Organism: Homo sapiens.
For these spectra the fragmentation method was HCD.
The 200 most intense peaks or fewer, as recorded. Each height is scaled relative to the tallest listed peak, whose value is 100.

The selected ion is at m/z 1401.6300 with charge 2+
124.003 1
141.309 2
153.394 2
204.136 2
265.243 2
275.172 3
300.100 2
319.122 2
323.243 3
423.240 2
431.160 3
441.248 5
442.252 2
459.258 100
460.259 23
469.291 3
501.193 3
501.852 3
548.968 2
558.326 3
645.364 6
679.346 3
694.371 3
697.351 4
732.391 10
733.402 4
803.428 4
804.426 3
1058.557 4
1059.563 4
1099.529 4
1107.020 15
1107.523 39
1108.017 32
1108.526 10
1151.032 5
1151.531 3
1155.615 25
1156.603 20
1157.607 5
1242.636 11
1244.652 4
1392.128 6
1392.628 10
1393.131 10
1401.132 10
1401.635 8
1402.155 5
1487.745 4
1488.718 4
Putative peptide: EGQ[Deamidated]ASPC[Carbamidomethyl]TPSTPSVC[Carbamidomethyl]SPPSAASSVPSAGK
Estimated confidence: 0.60
Other contenders: EGQASPC[Carbamidomethyl]TPSTPSVC[Carbamidomethyl]SPPSAASSVPSAGK as its M+1 isotope (0.30)
Either deamidation, or the instrument picked a heavier isotope.
Source protein: LIM/homeobox protein Lhx6 (LHX6, Q9UPM6)
Neutral mass: 2801.245 Da
Peak assignments for the leading candidate: 204.14 [y2+], 275.17 [y3+], 441.25 [y5-H2O+], 442.25 [y5-H2O+ isotope], 459.26 [y5+], 460.26 [y5+ isotope], 558.33 [y6+], 645.36 [y7+], 732.39 [y8+], 803.43 [y9+], 804.43 [y9+ isotope], 1058.56 [y12+], 1059.56 [y12+ isotope], 1107.52 [y23-H2O++], 1108.02 [y23-H2O++ isotope], 1108.53 [y23-H2O++ 2nd isotope], 1155.62 [y13+], 1242.64 [y14+], 1401.64 [precursor++]